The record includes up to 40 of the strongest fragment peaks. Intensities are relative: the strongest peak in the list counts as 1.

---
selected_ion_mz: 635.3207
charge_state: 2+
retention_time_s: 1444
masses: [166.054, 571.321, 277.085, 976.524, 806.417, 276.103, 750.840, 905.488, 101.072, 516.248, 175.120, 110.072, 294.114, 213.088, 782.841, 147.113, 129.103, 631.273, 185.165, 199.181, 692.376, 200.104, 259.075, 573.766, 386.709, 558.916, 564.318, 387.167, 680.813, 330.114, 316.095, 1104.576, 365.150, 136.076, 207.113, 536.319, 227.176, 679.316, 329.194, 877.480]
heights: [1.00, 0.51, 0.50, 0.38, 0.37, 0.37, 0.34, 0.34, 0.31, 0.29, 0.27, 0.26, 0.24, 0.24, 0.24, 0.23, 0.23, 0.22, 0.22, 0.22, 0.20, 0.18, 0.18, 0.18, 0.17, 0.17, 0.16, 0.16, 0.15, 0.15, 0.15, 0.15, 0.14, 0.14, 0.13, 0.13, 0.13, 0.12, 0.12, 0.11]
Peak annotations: 166.054 = y1 +M(ox); 294.114 = y2 +Q; 365.150 = y3 +A; 227.176 = b2 +IL; 564.318 = b5 +EAH; 692.376 = b6 +Q; 806.417 = b7 +N; 905.488 = b8 +V; 976.524 = b9 +A; 1104.576 = b10 +Q; 276.103 = y2-H2O; 277.085 = y2-NH3; 199.181 = a2; 536.319 = a5; 200.104 = internal-AQ; 101.072 = Q immonium; 110.072 = H immonium
Best hit: ILEAHQNVAQM(ox) [almost certain, 99%]
Precursor error: +6.7 ppm; Explained intensity: 52%; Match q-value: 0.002; Neutral mass: 1268.627 Da; Order not fixed by the main ion series: E3-H5

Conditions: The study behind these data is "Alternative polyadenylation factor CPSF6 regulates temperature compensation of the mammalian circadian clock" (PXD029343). Biological source: Homo sapiens. Recorded for this sample: strain: U-2 OS; material: cells. Digest: trypsin. Instrument: Q Exactive HF; fragmentation: HCD.